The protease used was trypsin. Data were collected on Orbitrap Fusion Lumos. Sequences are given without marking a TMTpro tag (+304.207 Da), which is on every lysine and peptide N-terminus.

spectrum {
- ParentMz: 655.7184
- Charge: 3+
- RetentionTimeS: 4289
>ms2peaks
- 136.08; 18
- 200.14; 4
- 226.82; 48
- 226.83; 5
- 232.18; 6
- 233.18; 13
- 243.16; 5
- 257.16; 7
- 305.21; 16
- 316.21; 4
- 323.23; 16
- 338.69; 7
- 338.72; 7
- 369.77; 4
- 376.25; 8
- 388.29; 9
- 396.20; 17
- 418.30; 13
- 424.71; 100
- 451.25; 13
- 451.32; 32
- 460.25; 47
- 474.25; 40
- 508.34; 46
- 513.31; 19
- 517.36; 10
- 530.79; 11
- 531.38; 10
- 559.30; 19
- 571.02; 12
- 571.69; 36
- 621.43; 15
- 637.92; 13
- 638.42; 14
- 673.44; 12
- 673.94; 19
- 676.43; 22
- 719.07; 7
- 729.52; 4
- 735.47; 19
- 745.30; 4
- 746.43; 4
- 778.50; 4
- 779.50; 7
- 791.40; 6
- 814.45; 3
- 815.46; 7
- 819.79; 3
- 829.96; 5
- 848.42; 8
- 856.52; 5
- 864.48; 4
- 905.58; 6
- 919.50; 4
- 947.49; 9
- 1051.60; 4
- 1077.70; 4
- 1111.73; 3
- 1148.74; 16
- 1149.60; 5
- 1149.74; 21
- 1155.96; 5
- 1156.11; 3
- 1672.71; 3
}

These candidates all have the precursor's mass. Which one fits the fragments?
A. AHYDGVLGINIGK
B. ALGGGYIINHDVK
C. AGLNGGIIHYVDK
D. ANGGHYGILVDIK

A fits best. b and y ions matched to peaks: 17 for A, 2 for B, 2 for C and 3 for D.

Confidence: almost certain
Fragment ions: y1 = 451.32 | y2 = 508.34 | y3 = 621.43 | y4 = 735.47 | y6 = 905.58 | b1 = 376.25 | b2 = 513.31 | b2 2+ = 257.16 | b3 2+ = 338.69 | b4 = 791.40 | b4 2+ = 396.20 | b5 = 848.42 | b5 2+ = 424.71 | b6 = 947.49 | b6 2+ = 474.25 | b7 2+ = 530.79 | b8 2+ = 559.30 | a6 = 919.50 | immonium Y = 136.08 | tag ion = 305.21